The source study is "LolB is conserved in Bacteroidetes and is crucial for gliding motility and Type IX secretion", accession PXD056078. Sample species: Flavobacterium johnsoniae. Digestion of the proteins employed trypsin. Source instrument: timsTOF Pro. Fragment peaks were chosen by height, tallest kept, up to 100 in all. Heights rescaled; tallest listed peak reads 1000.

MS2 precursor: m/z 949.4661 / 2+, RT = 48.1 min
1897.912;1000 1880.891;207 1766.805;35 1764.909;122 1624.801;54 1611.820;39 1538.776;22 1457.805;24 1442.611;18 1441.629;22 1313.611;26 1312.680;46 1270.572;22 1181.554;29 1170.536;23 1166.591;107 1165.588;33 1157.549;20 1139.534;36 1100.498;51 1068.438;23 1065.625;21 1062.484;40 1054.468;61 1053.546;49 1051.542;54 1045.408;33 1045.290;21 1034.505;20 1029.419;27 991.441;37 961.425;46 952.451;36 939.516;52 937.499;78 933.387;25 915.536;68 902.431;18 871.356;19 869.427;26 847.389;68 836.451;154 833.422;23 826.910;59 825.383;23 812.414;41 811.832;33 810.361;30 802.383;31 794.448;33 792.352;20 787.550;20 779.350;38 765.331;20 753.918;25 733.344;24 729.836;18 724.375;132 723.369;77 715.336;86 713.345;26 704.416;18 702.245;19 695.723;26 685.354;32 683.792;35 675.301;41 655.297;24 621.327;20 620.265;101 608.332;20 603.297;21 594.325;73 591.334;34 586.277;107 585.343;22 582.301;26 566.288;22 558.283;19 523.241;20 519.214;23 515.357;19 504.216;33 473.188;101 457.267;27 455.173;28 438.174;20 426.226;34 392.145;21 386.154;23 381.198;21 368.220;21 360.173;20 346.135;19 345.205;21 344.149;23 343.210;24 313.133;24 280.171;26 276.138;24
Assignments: y4 457.267 | y5 +H 594.325 | y6 +E 723.369 | y7 +I 836.451 | y8 +T 937.499 | y9 +N 1051.542 | y10 +N 1165.588 | b5 586.277 | b6 +F 733.344 | b7 +N 847.389 | b8 +N 961.425 | b9 +T 1062.484 | b15 1764.909 | y9-NH3 1034.505 | y14-NH3++ 826.910 | y15-H2O 1766.805 | b6-H2O 715.336 | b10-H2O 1157.549 | precursor 1897.912 | int(DID) 344.149 | int(DEF) 392.145 | int(DIDE) 473.188
Candidates, best first:
1. IDIDEFNNTIEHPILD	firm
Mods: none
Theoretical neutral mass: 1896.9105 Da
Error: +3.8 ppm
Share of listed intensity explained: 46%
Bonds covered: 9 of 15
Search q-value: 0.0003
Precursor neutral mass: 1896.918 Da
Cleavage: one end was not made by the enzyme
Residues the ladder does not order: I1-E5, P13-L15